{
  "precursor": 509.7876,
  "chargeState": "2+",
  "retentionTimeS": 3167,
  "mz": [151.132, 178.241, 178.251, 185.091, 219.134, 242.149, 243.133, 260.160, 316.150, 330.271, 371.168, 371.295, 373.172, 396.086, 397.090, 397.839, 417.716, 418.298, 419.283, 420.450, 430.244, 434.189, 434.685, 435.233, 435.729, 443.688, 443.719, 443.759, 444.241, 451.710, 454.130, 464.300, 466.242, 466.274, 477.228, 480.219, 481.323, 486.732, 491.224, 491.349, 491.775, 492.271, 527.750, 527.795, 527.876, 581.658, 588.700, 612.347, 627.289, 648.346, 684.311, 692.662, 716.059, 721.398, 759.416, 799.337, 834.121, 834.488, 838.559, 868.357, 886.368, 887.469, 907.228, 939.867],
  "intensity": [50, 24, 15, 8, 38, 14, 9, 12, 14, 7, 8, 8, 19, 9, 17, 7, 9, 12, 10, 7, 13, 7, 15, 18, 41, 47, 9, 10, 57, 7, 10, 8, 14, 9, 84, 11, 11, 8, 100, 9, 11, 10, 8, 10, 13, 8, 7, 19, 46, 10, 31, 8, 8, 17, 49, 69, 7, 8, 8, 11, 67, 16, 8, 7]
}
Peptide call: SPLSRAFQL
Match probability: 99%
Precursor mass error: -0.1 ppm
Explained intensity: 22%
Backbone bonds with an ion: 6 of 8
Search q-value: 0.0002
Protein: Sterol regulatory element-binding protein cleavage-activating protein (SCAP, Q12770)
Location: 117-125
Protein's organism: Homo sapiens
Identified fragments:
b2+: 185.091
y2-H2O+: 242.149
y2-NH3+: 243.133
y2+: 260.160
b8-H2O++: 435.233
b8-NH3++: 435.729
b8++: 444.241
y8++: 466.274
b6+: 612.347
y6+: 721.398
b7+: 759.416
y7+: 834.488
b8+: 887.469

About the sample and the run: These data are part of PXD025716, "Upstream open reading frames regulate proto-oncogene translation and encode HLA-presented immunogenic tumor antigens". The material is from Homo sapiens. The sample: material: CD34-enriched hematopoietic progenitor cells from mobilized blood; clinical group: benign (no hematological malignancy); extract: HLA class I peptides (W6/32 immunoaffinity); method: nano-LC-MS/MS, Orbitrap Fusion Lumos, CID, positive. Digestion enzyme: none used. The fragments were produced by CID.